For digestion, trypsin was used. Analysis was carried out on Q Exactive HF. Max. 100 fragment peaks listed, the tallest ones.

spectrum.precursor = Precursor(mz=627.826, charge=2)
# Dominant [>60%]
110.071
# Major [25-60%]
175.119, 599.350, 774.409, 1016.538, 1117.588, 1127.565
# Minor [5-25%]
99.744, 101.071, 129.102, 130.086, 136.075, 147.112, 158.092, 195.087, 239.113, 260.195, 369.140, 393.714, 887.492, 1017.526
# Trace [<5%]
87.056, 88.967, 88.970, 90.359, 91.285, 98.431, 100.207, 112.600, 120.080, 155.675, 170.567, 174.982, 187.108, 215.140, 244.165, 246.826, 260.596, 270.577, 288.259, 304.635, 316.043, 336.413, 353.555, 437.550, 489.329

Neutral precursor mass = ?
Taking the proton mass 1.00728 off the m/z and then multiplying by 2 gives 1253.637 Da.

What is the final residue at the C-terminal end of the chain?
Arginine, written R.

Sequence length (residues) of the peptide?
11 residues.

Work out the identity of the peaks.
175.119 is y1 +R; 774.409 is y7; 887.492 is y8 +I; 1016.538 is y9 +E; 1117.588 is y10 +T; 239.113 is b2 +HT; 158.092 is y1-NH3; 87.056 is imm(N); 110.071 is imm(H)

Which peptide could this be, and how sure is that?
HTEIGLLNSDR - 0.95

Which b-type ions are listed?
b2.

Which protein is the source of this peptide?
Multivesicular body subunit 12A (A0A3Q0KEF9), residues 154 to 164.

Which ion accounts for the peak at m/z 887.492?
The peak at m/z 887.492 is assigned to y8, which represents the last 8 residues (IGLLNSDR), charge 1+.